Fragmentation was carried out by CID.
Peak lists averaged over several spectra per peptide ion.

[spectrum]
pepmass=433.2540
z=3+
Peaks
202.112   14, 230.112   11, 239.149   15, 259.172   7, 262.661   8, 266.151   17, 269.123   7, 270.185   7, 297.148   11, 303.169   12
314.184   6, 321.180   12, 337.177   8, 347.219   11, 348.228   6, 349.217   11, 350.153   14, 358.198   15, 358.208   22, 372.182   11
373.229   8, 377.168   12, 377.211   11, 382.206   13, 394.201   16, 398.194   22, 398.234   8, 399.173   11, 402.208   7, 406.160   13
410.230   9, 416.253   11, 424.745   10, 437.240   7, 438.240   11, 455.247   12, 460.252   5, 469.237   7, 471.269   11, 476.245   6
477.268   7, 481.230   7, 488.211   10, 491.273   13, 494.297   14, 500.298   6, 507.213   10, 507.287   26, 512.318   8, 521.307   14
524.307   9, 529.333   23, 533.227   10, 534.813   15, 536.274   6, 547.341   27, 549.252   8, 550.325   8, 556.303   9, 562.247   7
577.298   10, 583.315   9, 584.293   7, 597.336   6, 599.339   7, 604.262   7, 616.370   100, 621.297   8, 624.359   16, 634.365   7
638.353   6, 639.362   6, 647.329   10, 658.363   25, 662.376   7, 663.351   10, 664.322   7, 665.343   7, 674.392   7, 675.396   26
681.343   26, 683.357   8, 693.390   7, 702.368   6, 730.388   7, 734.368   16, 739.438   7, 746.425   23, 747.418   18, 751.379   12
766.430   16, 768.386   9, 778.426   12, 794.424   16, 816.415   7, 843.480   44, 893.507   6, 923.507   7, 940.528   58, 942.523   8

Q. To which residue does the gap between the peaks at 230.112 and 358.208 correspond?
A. The gap is 128.096, which matches lysine (K), residue mass 128.095.

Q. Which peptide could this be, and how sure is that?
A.
1. TQKPPAQLSSIK, high

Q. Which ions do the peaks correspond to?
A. 202.112 = a_2; 230.112 = b_2; 297.148 = internal-PAQ; 303.169 = b_6-H2O 2+; 314.184 = y_9 3+; 347.219 = y_3; 358.208 = b_3; 394.201 = internal-PPAQ; 410.230 = internal-PAQL; 416.253 = y_4-H2O; 437.240 = b_4-H2O; 438.240 = b_4-NH3; 455.247 = b_4; 476.245 = b_9 2+; 507.287 = internal-PPAQL; 529.333 = y_5-H2O; 534.813 = y_10 2+; 547.341 = y_5; 584.293 = internal-PAQLSS; 658.363 = y_6-NH3; 675.396 = y_6; 734.368 = b_7-NH3; 746.425 = y_7; 747.418 = y_7 isotope; 751.379 = b_7; 843.480 = y_8; 923.507 = y_9-NH3; 940.528 = y_9